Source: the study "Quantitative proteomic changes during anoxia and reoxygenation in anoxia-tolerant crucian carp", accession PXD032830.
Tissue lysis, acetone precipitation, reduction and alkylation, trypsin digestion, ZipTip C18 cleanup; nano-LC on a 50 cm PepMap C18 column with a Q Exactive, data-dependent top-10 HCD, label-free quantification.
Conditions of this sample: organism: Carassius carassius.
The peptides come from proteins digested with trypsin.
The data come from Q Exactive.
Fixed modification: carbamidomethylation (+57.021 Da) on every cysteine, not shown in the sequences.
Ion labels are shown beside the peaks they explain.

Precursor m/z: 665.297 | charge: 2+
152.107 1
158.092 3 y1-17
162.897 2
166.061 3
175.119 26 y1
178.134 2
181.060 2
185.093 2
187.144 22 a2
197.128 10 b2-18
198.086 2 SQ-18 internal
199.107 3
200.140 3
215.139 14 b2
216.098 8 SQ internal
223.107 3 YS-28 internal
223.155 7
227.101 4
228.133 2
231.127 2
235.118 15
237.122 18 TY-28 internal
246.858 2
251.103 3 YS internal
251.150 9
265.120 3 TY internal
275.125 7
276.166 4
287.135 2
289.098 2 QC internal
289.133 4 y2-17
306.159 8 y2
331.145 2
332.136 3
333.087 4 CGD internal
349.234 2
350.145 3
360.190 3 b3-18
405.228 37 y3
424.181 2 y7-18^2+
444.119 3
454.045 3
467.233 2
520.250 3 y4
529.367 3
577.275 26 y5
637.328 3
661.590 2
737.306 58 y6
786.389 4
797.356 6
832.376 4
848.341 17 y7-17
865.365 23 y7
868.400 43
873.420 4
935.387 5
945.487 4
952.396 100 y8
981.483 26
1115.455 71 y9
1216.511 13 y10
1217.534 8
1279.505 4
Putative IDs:
#1 ITYSQCGDVMR, 0.99
Molecular formula: C54H88N16O19S2; Calculated mass: 1328.5853 Da; Intensity explained: 70%; Precursor neutral mass: 1328.579 Da
Further peaks fit a co-eluting peptide: DPHLACVAYER, charge 2, m/z 665.82; its peaks: b3 350.15, y5 637.33, y6 797.36, y7 868.40, y8 981.48